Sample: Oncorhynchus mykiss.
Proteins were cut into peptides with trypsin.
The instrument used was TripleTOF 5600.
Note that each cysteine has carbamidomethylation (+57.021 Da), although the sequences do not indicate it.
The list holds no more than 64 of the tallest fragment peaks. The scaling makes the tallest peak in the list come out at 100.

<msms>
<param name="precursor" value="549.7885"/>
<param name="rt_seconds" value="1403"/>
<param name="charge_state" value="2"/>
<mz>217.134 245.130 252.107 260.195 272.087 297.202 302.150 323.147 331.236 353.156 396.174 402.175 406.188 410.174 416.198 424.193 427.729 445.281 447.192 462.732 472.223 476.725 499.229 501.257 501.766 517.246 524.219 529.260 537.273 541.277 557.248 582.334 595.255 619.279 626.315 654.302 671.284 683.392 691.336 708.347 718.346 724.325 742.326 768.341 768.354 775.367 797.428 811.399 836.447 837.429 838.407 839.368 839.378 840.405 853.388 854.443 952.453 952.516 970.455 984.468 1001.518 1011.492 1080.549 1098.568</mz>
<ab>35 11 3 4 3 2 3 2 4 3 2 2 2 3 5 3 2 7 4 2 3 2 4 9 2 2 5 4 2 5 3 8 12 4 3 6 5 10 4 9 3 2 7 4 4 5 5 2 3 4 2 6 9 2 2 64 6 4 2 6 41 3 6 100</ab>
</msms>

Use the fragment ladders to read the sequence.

The neutral mass of the precursor (m/z 549.7885, 2+) is 1097.562 Da.

From the C-terminus, the y series, with water plus one proton (19.018) as its origin:
y2 260.195: +241.177 = maybe K + L/I; order not shown
y3 331.236: +71.041 = A
y4 445.281: +114.045 = N
y5 582.334: +137.053 = H
y6 683.392: +101.058 = T
y7 797.428: +114.036 = N
y8 854.443: +57.015 = G
y9 1001.518: +147.075 = F
Last y ion to MH+: 97.05 = P

b-ion series, N-terminus onward, starting at 1.007 (a proton):
b2 245.130: +244.123 = maybe F + P, or L/I + M; order not shown
b3 302.150: +57.020 = G
b4 416.198: +114.048 = N
b5 517.246: +101.048 = T
b6 654.302: +137.056 = H
b7 768.341: +114.039 = N
b8 839.378: +71.037 = A
b9 952.453: +113.075 = L/I
MH+ less water exceeds the last b ion by 128.11, corresponding to K

Spectrum assigned to PFGNTHNALK (calc. 1097.562 Da). Caveat: nothing in these steps tells L from I.

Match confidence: very strong, 99%
Peak identities: 1098.568 p, 854.443 y8, 1001.518 y9, 217.134 a2, 245.130 b2, 683.392 y6, 501.257 y9^2, 839.378 b8, 582.334 y5, 445.281 y4, 952.453 b9, 654.302 b6, 797.428 y7, 416.198 b4, 541.277 p-NH3^2, 768.341 b7, 837.429 y8-NH3, 260.195 y2, 331.236 y3, 499.229 b5-H2O, 424.193 internal THNA, 252.107 internal HN, 836.447 y8-H2O, 302.150 b3, 353.156 internal NTH, 427.729 y8^2, 323.147 internal HNA, 517.246 b5